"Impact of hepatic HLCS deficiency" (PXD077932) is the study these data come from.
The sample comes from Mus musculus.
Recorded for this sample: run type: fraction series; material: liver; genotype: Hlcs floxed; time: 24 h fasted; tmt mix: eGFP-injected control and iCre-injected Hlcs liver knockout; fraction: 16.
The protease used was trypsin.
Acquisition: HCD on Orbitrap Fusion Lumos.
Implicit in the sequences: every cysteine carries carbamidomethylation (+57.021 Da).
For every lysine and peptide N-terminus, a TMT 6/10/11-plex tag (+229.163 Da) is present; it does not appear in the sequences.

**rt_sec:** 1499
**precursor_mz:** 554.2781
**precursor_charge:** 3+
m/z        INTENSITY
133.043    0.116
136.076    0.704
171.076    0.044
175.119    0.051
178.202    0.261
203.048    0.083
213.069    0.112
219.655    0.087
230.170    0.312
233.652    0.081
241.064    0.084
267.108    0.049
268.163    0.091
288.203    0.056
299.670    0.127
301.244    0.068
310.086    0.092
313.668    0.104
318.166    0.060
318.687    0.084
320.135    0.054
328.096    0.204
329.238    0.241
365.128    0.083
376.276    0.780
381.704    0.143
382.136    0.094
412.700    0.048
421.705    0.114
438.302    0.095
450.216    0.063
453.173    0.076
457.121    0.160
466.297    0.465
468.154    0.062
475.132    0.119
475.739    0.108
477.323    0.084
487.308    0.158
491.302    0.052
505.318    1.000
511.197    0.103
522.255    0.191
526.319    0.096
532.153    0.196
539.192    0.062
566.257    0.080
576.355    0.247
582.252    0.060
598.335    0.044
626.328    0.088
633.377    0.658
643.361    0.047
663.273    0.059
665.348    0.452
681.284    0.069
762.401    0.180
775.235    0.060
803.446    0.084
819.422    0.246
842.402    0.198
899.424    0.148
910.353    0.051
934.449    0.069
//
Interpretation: VHCTDGPCEK
Posterior probability: 99%
PTMs: only the fixed ones
Formula: C63[13C]8H115N17[15N]2O22S2
Bonds covered: 9 of 9
Source protein: Zinc transporter ZIP4 (Slc39a4, Q78IQ7)
Species: Mus musculus
Stretches of unproven order: none
Annotation: 376.276 y1 | 505.318 y2 | 665.348 y3 | 762.401 y4 | 381.704 y4(2+) | 819.422 y5 | 934.449 y6 | 329.238 b1 | 466.297 b2 | 233.652 b2(2+) | 626.328 b3 | 313.668 b3(2+) | 842.402 b5 | 421.705 b5(2+) | 899.424 b6 | 450.216 b6(2+) | 487.308 y2-18 | 412.700 b5-18(2+) | 301.244 a1 | 438.302 a2 | 598.335 a3 | 133.043 C(cam) immonium | 230.170 intact tag